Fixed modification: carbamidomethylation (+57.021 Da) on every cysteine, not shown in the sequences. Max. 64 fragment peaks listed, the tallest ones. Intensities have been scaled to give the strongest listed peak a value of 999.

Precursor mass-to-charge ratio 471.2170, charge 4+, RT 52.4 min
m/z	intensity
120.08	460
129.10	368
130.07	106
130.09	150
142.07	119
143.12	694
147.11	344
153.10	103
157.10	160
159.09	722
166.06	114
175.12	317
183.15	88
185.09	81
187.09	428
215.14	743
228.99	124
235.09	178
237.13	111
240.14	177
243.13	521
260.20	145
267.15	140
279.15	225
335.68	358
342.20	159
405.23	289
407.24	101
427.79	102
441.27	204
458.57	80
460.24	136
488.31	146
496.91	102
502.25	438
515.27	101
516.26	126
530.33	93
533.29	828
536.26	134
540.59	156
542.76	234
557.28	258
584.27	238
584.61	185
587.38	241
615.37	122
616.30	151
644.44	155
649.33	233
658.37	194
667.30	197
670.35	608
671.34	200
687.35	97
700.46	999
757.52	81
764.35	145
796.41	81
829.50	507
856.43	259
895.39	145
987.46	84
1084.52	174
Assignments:
| m/z | ion |
|---|---|
| 175.12 | y1 |
| 405.23 | y3 |
| 533.29 | y4 |
| 267.15 | y4(2+) |
| 670.35 | y5 |
| 335.68 | y5(2+) |
| 856.43 | y6 |
| 987.46 | y7 |
| 1084.52 | y8 |
| 542.76 | y8(2+) |
| 616.30 | y9(2+) |
| 687.35 | y10(2+) |
| 458.57 | y10(3+) |
| 502.25 | y11(3+) |
| 540.59 | y12(3+) |
| 584.27 | y13(3+) |
| 895.39 | b7 |
| 515.27 | y4-H2O |
| 516.26 | y4-NH3 |
| 235.09 | a2 |
| 536.26 | internal-DMK[Methyl]F |
| 120.08 | Imm-F |
| 159.09 | Imm-W |
Call: MMDMK[Methyl]FPMWHQMVR (80%) or MMD[Methyl]MKFPMWHQMVR (10%)
Localization is not certain.

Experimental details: The sample: organism: Metallosphaera javensis; material: whole cells; treatment: none (host monoculture). The peptides result from digestion with trypsin. The spectra come from Orbitrap Exploris 480, and fragmentation was by HCD.